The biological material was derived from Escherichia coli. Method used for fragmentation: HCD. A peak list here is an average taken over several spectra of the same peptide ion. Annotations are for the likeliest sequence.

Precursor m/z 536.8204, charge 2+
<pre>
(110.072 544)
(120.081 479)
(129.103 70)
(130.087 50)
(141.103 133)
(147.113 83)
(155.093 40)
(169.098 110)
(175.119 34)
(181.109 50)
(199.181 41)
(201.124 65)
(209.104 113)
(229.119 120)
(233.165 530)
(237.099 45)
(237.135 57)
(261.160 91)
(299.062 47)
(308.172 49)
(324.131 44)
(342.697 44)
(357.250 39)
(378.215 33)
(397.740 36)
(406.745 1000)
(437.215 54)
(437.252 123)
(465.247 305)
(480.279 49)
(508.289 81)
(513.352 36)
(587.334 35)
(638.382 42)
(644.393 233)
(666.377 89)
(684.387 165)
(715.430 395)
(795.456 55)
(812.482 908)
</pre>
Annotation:
147.113	y1 +K
357.250	y3 +PL
513.352	y4 +R
644.393	y5 +M
715.430	y6 +A
812.482	y7 +P
406.745	y7^2+
480.279	y8^2+ +F
261.160	b2 +LF
129.103	y1-H2O
130.087	y1-NH3
233.165	a2
141.103	int. PA-CO
169.098	int. PA
666.377	int. PAMRPL
120.081	imm F
Matches:
* LFPAMRPLK (confidence 99%)
Mods: none
Backbone bonds with an ion: 7 of 8